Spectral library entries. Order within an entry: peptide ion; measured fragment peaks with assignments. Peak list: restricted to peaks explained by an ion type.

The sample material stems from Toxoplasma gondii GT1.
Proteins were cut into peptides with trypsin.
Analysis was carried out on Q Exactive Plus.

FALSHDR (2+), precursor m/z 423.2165
60.045, 9 "imm. S"; 86.097, 98 "imm. L/I"; 110.072, 24 "imm. H"; 112.087, 8 "imm. R-NH3"; 120.081, 100 "imm. F"; 175.119, 43 "y1"; 191.117, 42 "a2"; 201.123, 10 "internal LS"
219.113, 31 "b2"; 314.163, 7 "y5(2+)"; 514.236, 29 "y4"; 627.318, 31 "y5"
Match confidence: probable, 95%

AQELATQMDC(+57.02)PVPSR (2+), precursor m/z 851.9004
175.119, 9 "y1"; 183.076, 32 "b2-NH3"; 200.103, 58 "b2"; 230.114, 4 "internal TQ"; 258.106, 12 "internal QE"; 301.151, 3 "a3"; 312.118, 6 "b3-NH3"; 314.172, 5 "internal ELA"
329.145, 59 "b3"; 341.196, 5 "y3-H2O"; 342.178, 4 "y3-NH3"; 359.203, 100 "y3"; 371.191, 5 "internal QEL"; 425.205, 5 "b4-NH3"; 442.230, 9 "b4"; 555.323, 32 "y5"
715.356, 46 "y6"; 830.383, 20 "y7"; 961.414, 30 "y8"; 1190.527, 62 "y10"; 1261.563, 52 "y11"; 1374.648, 20 "y12"; 1503.689, 23 "y13"
Match confidence: secure, 99%

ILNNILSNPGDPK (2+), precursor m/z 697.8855
129.102, 37 "y1-H2O"; 130.086, 6 "y1-NH3"; 147.113, 17 "y1"; 199.180, 43 "a2"; 200.139, 5 "internal LN-CO"; 226.154, 6 "y2-H2O"; 227.175, 30 "b2"; 228.134, 14 "internal LN"
229.093, 30 "internal NN"; 244.165, 100 "y2"; 270.108, 20 "internal PGD"; 297.156, 10 "internal LSN-H2O"; 315.167, 5 "internal LSN"; 341.216, 14 "b3"; 342.176, 32 "internal LNN"; 384.150, 16 "internal NPGD"
427.263, 5 "a4"; 438.233, 16 "b4-NH3"; 455.261, 24 "b4"; 513.266, 49 "y5"; 551.318, 12 "b5-NH3"; 568.344, 16 "b5"; 627.303, 5 "y6"; 714.338, 35 "y7"
827.423, 57 "y8"; 940.500, 11 "y9"; 1054.540, 5 "y10"; 1168.573, 14 "y11"
Match confidence: secure, 99%

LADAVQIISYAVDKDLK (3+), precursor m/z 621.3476
129.102, 22 "y1-H2O"; 136.075, 19 "imm. Y"; 147.112, 22 "y1"; 157.133, 100 "a2"; 185.128, 43 "b2"; 187.069, 12 "internal AD"; 228.133, 18 "internal VQ"; 235.107, 45 "internal YA"
242.148, 10 "internal QI"; 258.107, 23 "internal ADA"; 260.196, 45 "y2"; 286.138, 20 "internal DAV"; 300.155, 49 "b3"; 341.215, 17 "internal VQI"; 371.188, 11 "b4"; 503.318, 13 "y4"
598.319, 15 "b6"; 688.376, 17 "y12-NH3(2+)"; 717.415, 15 "y6"; 788.456, 18 "y7"; 839.446, 16 "y15(2+)"; 951.509, 19 "y8"; 1038.543, 75 "y9"; 1151.634, 80 "y10"
1264.720, 38 "y11"
Match confidence: secure, 99%

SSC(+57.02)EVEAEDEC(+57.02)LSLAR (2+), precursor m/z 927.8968
133.042, 26 "imm. C(cam)"; 175.118, 15 "y1"; 246.153, 14 "y2"; 335.103, 15 "b3"; 389.148, 27 "internal C(+57.02)EV"; 446.136, 16 "b4-H2O"; 464.142, 22 "b4"; 848.424, 21 "y7"
963.450, 43 "y8"; 1092.503, 49 "y9"; 1163.533, 69 "y10"; 1292.586, 100 "y11"; 1391.643, 23 "y12"
Match confidence: secure, 99%